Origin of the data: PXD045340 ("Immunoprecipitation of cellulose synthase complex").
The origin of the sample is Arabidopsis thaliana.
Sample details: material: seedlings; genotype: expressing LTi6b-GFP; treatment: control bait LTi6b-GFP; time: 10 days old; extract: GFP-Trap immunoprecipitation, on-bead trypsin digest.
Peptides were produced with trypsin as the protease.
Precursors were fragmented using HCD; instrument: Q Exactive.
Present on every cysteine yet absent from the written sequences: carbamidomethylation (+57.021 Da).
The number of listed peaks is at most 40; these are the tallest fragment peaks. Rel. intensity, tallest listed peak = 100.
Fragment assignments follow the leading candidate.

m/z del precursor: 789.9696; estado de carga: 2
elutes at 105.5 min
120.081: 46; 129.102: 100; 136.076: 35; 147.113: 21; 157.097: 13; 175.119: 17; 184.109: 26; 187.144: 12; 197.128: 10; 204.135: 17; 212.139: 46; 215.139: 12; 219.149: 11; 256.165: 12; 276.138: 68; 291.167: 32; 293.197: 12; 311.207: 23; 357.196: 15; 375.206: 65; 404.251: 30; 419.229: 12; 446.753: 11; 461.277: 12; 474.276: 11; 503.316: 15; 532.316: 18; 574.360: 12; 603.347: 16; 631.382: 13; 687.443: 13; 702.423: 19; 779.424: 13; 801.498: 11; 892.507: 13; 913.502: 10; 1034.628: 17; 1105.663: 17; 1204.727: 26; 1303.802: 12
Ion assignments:
m/z 129.10: y1-18
m/z 136.08: imm Y
m/z 147.11: y1
m/z 204.14: y2
m/z 212.14: b2-64
m/z 276.14: b2
m/z 291.17: y3
m/z 311.21: b3-64
m/z 357.20: b3-18
m/z 375.21: b3
m/z 404.25: y4
m/z 419.23: internal-AAYL
m/z 446.75: b8(2+)
m/z 461.28: internal-AYLL
m/z 474.28: b4
m/z 503.32: y5
m/z 574.36: y6
m/z 687.44: y7
m/z 892.51: b8
m/z 1034.63: y10
m/z 1105.66: y11
m/z 1204.73: y12
m/z 1303.80: y13
Potential peptides:
- M[Oxidation]KVVAAYLLAVLSGK - 99%
Mods: oxidation on M1
Precursor error: +2.0 ppm